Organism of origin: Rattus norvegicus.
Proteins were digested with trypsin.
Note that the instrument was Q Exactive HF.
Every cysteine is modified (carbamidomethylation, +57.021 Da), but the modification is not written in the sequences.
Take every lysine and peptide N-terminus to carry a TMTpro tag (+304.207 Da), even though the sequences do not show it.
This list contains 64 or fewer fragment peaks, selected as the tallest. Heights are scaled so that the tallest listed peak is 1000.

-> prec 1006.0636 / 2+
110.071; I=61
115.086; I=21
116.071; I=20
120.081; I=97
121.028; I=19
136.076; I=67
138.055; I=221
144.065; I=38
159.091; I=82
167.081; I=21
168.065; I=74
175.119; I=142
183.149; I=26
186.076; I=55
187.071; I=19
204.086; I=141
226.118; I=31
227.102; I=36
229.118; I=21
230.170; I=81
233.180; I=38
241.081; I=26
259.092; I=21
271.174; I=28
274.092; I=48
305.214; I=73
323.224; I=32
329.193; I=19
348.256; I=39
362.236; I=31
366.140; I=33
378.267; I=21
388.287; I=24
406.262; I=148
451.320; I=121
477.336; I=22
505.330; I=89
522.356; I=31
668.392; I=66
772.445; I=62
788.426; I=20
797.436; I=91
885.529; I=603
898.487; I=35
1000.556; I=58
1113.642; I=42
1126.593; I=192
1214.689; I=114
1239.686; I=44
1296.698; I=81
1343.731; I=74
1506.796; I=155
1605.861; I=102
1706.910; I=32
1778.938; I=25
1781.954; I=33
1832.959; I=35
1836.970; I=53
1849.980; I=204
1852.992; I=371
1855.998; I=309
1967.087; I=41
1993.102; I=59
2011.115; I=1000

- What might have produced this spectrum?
  TVYETLDIGWQLLR, secure

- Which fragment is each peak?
  Y immonium 136.076
W immonium 159.091
y1 175.119
y2-NH3 271.174
cleaved tag 305.214
a1 378.267
b1 406.262
a2 477.336
b2 505.330
b3 668.392
y6 772.445
b4 797.436
y7 885.529
b5 898.487
y8 1000.556
y9 1113.642
b7 1126.593
y10 1214.689
b8 1239.686
b9 1296.698
y11 1343.731
y12 1506.796
y13 1605.861
prec 2011.115

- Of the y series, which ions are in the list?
  y1, y6, y7, y8, y9, y10, y11, y12 and y13.

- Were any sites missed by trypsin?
  No missed sites.